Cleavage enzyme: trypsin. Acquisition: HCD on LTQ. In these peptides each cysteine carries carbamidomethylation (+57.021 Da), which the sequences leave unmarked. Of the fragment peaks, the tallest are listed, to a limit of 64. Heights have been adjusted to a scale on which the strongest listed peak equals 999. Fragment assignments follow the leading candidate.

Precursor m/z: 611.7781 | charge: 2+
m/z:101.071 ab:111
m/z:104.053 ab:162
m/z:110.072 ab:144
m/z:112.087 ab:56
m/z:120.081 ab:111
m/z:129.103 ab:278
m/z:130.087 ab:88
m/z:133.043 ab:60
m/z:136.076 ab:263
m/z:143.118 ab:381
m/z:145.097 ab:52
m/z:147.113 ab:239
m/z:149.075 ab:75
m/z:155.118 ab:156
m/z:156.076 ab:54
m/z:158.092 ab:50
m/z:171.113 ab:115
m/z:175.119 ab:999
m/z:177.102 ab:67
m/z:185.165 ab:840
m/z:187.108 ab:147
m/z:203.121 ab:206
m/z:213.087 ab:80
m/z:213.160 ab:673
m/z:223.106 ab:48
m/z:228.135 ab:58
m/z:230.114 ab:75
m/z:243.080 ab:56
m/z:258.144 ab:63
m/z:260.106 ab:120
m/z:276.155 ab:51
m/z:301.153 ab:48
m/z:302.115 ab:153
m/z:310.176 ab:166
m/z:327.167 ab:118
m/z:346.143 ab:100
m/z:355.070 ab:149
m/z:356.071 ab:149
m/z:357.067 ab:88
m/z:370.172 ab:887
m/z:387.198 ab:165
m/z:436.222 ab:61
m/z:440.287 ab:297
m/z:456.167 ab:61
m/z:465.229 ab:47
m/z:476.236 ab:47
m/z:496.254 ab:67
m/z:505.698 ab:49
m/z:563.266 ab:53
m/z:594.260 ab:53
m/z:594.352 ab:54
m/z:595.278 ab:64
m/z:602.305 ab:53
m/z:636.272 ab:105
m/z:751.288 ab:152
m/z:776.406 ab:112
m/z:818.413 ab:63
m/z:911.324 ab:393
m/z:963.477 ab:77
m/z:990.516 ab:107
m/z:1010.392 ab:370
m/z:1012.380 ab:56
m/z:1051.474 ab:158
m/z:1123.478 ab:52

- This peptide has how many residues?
  It has 10 residues.

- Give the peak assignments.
  147.113 → y1
276.155 → y2
476.236 → y4
636.272 → y5
751.288 → y6
911.324 → y7
456.167 → y7++
1010.392 → y8
505.698 → y8++
1123.478 → y9
213.160 → b2
129.103 → y1-H2O
130.087 → y1-NH3
258.144 → y2-H2O
185.165 → a2
133.043 → C(cam) immonium

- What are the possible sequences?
  #1 VLVCDCAEEK 0.99

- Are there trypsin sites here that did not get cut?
  Missed cleavages: none.

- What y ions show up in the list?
  y1, y2, y4, y5, y6, y7, y8 and y9.

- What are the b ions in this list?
  b2.

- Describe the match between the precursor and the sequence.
  Taking 611.7758 as the calculated m/z, the error equals +3.8 ppm.